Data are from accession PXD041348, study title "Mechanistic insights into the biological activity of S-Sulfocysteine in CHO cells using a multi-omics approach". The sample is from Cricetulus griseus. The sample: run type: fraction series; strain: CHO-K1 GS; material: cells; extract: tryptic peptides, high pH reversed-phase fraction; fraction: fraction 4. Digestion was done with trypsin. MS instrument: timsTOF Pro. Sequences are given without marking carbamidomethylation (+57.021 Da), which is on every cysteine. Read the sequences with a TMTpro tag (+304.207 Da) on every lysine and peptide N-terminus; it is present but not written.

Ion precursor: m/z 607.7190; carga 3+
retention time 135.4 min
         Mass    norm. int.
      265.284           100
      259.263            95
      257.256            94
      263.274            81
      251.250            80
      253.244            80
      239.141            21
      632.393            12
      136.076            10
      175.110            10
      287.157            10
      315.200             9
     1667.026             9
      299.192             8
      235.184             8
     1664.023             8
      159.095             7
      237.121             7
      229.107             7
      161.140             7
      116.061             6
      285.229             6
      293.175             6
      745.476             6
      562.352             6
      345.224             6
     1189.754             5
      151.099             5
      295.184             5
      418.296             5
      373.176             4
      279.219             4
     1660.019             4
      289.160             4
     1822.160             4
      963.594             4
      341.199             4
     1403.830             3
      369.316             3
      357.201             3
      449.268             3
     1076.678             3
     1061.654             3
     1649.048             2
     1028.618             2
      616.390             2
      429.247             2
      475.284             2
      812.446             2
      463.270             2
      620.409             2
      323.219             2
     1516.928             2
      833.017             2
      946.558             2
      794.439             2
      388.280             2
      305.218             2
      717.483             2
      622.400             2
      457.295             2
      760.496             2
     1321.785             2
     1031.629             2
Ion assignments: 418.296: b1, 632.393: b3, 717.483: a4, 745.476: b4, 760.496: y4-NH3, 946.558: y6-NH3, 963.594: y6, 1076.678: y7, 1189.754: y8, 1403.830: y10
Candidate: LVDLLGEGLKR, 0.90
Modified residues: only the fixed ones; Chemical formula: C70[13C]14H147N17[15N]4O22; Calculated monoisotopic mass: 1820.1381 Da; Share of listed intensity explained: 5%; Bond coverage: 4 of 10; Residues whose order the peaks leave open: V2-D3, G6-R11